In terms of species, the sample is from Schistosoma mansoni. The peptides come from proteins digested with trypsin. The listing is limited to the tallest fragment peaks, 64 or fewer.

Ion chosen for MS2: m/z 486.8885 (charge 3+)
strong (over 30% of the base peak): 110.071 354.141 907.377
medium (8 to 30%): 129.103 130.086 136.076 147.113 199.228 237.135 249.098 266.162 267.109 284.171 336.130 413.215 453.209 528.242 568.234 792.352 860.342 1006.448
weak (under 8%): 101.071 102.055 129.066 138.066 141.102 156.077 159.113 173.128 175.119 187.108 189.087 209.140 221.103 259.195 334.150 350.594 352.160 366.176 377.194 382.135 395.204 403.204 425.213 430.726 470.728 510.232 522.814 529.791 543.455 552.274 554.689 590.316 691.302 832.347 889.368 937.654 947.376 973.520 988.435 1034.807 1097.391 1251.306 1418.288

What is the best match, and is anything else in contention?
VSEHVDTYDEHK
Probability correct: 99%
Could also be: -

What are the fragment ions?
y1 147.113
y2 284.171
y3 413.215
y4 528.242
y5 691.302
y6 792.352
y7 907.377
y8 1006.448
b2 187.108
b4 453.209
b5 552.274
y1-H2O 129.103
y1-NH3 130.086
y2-H2O 266.162
y3-H2O 395.204
y4-H2O 510.232
y7-H2O 889.368
y8-H2O 988.435
a2 159.113
a4 425.213
HV-CO internal 209.140
HV internal 237.135
EH-H2O internal 249.098
EH internal 267.109
SEH-H2O internal 336.130
HVD internal 352.160
SEH internal 354.141
EHV internal 366.176
DEH internal 382.135
Imm-E 102.055
Imm-H 110.071
Imm-Y 136.076

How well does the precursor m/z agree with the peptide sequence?
By calculation the m/z is 486.8880, which means an error of +0.9 ppm.